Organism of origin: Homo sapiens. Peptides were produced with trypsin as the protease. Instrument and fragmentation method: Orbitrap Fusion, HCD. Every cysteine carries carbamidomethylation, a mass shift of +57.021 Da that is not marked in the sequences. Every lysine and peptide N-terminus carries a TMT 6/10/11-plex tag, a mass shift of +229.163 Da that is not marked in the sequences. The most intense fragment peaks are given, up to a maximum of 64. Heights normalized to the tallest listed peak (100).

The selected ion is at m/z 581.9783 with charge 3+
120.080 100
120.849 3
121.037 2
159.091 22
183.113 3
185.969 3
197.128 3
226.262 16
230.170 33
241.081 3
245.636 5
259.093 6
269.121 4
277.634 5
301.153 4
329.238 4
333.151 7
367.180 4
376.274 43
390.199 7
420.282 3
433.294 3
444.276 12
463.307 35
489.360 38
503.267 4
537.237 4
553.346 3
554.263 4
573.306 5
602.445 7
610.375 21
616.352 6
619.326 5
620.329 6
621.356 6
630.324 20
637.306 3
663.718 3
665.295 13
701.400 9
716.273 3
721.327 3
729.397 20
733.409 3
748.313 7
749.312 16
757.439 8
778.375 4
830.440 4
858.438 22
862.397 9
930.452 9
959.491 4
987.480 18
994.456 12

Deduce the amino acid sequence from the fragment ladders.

The precursor sits at m/z 581.9783 with charge 3+, so the neutral mass is 1742.913 Da.

With water plus a proton (19.018) as the starting point, the y ladder from the C-terminus reads:
y1 376.274: +357.256 = K(+229.16)
y2 463.307: +87.033 = S
y3 610.375: +147.068 = F
y4 757.439: +147.064 = F
Subtract the last y ion from the whole peptide (MH+): 986.48 = residues left unassigned

For the b series, read from the N-terminus and start from a proton (1.007):
b1 329.238: +328.231 = V with the terminal +229.16
b3 573.306: +244.068 = possibly D + E
b4 630.324: +57.018 = G
b5 729.397: +99.073 = V
b6 858.438: +129.041 = E
b7 987.480: +129.042 = E

These steps get as far as V<244.068>GVEEFFSK, leaving the gaps open.

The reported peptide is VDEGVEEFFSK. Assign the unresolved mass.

DE weighs 244.070, for the gap of 244.068.
The whole peptide comes to 1742.913 Da, against 1742.913 measured.

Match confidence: confident, 99%
Matched peaks: 120.08 -> imm(F) | 376.27 -> y1 | 463.31 -> y2 | 230.17 -> intact tag | 858.44 -> b6 | 610.38 -> y3 | 729.40 -> b5 | 630.32 -> b4 | 987.48 -> b7 | 701.40 -> a5 | 757.44 -> y4 | 259.09 -> int(EE) | 573.31 -> b3 | 959.49 -> a7 | 329.24 -> b1 | 830.44 -> a6 | 241.08 -> int(EE-H2O)